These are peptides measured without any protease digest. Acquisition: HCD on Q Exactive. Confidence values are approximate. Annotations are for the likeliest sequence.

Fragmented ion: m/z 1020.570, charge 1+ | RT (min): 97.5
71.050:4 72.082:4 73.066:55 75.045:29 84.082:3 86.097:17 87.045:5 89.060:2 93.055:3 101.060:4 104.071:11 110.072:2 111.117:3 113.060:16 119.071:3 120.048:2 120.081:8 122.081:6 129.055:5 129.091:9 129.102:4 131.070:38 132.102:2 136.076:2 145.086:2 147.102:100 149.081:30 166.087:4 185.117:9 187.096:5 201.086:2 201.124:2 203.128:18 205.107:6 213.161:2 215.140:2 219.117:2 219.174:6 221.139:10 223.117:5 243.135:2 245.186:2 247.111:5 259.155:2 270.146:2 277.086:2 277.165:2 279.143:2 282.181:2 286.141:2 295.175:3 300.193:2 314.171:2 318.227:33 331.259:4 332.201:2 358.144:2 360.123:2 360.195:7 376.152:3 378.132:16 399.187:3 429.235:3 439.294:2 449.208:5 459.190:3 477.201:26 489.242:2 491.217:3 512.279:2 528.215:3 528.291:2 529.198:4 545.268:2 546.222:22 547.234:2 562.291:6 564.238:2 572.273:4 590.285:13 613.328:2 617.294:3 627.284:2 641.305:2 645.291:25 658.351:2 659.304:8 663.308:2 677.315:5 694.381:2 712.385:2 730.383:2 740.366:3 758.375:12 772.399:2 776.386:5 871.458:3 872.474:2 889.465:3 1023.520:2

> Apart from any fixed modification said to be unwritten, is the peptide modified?
Yes, the peptide has oxidation on M3.

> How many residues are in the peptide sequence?
The peptide is 9 residues long.

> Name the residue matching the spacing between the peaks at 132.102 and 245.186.
Gap 113.084: leucine or isoleucine (L/I), residue mass 113.084.

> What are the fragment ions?
132.102	y1 +L
245.186	y2 +L
378.132	b3 +TEM[+15.9949]
477.201	b4 +V
590.285	b5 +I
677.315	b6 +S
776.386	b7 +V
889.465	b8 +L
459.190	b4-H2O
572.273	b5-H2O
659.304	b6-H2O
712.385	b7-CH4SO
758.375	b7-H2O
871.458	b8-H2O
449.208	a4
562.291	a5
72.082	imm. V
86.097	imm. L/I

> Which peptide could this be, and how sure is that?
1) TEM[+15.9949]VISVLL: 0.99

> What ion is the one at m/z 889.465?
m/z 889.465 is due to b8, that is, the first 8 residues (TEMVISVL), charge 1+.

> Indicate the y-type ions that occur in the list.
y1 and y2.

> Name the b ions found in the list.
b3, b4, b5, b6, b7 and b8.